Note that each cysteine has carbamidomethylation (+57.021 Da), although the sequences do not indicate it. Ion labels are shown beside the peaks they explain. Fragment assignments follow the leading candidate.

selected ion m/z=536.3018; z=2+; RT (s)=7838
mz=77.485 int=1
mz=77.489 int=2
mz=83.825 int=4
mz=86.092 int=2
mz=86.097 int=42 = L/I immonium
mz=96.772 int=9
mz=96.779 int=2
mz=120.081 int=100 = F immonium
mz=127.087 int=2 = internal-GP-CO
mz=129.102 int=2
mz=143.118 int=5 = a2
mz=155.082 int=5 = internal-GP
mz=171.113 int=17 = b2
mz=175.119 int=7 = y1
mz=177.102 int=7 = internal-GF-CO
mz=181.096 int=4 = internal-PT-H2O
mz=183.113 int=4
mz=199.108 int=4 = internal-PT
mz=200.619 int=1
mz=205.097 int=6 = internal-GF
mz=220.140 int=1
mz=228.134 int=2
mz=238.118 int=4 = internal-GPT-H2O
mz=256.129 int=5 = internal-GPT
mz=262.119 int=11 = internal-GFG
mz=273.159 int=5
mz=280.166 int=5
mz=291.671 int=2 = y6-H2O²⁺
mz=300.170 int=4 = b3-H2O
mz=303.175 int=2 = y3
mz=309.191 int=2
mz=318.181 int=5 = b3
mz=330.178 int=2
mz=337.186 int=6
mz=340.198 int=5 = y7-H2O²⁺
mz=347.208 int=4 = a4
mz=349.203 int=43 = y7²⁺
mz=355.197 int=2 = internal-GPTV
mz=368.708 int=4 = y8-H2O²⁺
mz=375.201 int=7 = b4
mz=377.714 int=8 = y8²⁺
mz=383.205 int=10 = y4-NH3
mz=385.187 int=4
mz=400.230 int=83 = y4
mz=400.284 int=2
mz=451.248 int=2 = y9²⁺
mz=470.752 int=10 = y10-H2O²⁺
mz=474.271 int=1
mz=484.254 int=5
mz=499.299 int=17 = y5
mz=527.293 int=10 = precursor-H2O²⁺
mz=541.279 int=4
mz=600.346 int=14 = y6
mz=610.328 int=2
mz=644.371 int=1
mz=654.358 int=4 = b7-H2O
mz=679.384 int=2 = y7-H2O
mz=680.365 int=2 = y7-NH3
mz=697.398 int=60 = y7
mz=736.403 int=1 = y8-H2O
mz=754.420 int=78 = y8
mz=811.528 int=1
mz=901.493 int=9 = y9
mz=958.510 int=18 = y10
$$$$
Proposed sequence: IGFGPTVPGAR
Chance of being right: 50%
Could also be: LGFGPTVPGAR [50%]
Observed mass: 1070.589 Da

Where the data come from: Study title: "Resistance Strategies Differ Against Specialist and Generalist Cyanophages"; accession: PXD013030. The sample: organism: Synechococcus; treatment: cyanophage infection. Proteins were digested with trypsin. Recorded with HCD fragmentation (instrument: Q Exactive).